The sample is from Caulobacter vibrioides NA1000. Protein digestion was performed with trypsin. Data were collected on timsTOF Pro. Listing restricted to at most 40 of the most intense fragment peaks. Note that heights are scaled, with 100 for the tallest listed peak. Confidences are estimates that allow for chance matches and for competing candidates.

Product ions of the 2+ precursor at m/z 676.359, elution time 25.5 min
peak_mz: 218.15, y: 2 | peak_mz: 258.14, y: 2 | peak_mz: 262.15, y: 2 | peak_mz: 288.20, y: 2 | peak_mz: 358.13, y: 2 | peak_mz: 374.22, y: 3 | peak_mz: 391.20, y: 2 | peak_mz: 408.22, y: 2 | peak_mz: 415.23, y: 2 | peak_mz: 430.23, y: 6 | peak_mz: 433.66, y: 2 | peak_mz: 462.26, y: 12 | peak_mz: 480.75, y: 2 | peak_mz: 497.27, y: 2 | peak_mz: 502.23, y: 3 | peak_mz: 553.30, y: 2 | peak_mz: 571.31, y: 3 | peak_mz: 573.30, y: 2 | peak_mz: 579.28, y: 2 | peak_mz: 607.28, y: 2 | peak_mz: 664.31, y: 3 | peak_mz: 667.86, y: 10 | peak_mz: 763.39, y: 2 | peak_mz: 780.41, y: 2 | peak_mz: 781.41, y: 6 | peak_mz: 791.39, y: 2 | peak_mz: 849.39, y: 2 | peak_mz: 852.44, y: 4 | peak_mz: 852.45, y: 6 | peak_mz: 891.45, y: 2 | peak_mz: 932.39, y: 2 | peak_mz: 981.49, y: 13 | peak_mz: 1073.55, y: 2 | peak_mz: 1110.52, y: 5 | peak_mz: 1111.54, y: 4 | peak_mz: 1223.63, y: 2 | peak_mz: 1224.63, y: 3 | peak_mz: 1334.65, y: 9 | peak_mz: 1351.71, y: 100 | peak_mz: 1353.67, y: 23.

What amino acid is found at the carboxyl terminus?
Lysine, written K.

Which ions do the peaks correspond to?
y7++: 391.20
y4: 462.26
b5-H2O: 553.30
b5: 571.31
precursor-NH3++: 667.86
y7-H2O: 763.39
y7: 781.41
b7: 791.39
y8: 852.45
y9: 981.49
b10-NH3: 1073.55
y10: 1110.52
y11: 1223.63
precursor: 1351.71

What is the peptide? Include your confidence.
KLEEAGYVSIDK (99%)

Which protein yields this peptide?
MarR/EmrR family transcriptional regulator (CCNA_02289, A0A0H3CBP9), residues 54 to 65.

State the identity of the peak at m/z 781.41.
m/z 781.41 = y7; the last 7 residues (GYVSIDK), charge 1+.

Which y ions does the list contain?
y4, y7, y8, y9, y10 and y11.

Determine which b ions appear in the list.
b5 and b7.